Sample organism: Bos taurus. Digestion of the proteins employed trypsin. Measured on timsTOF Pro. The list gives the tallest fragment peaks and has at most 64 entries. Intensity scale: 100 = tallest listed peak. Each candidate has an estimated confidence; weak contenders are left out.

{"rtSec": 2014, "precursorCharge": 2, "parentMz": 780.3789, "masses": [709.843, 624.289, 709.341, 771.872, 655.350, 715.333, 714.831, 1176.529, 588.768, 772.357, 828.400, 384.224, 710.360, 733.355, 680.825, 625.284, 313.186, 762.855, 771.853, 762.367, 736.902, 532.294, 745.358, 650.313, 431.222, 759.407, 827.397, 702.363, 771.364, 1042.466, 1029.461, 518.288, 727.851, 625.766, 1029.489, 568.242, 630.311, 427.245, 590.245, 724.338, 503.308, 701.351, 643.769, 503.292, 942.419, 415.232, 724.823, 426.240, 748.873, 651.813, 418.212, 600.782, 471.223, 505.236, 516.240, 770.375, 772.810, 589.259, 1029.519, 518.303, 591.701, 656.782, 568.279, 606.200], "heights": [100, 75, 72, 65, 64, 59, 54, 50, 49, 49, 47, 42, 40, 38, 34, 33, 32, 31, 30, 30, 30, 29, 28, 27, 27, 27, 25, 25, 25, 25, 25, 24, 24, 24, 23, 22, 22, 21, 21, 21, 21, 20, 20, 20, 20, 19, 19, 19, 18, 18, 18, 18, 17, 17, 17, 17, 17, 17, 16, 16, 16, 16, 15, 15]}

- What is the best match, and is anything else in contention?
    AAGLAFSDGDHRTEI, 0.99

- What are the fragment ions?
  518.288 (y4) | 655.350 (y5) | 770.375 (y6) | 827.397 (y7) | 942.419 (y8) | 1029.461 (y9) | 1176.529 (y10) | 588.768 (y10²⁺) | 624.289 (y11²⁺) | 680.825 (y12²⁺) | 709.341 (y13²⁺) | 313.186 (b4) | 384.224 (b5) | 733.355 (b8) | 1042.466 (b11) | 650.313 (b13²⁺) | 714.831 (b14²⁺) | 715.333 (b8-H2O) | 772.357 (b9-H2O) | 771.364 (prec-H2O²⁺) | 771.872 (prec-NH3²⁺) | 709.843 (y13²⁺ isotope)

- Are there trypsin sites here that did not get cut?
  Yes; the enzyme missed 1, after R12.

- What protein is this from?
  Complement C4 (C4, P01030), residues 647 to 661; the same sequence is also encoded elsewhere (other genes: 1).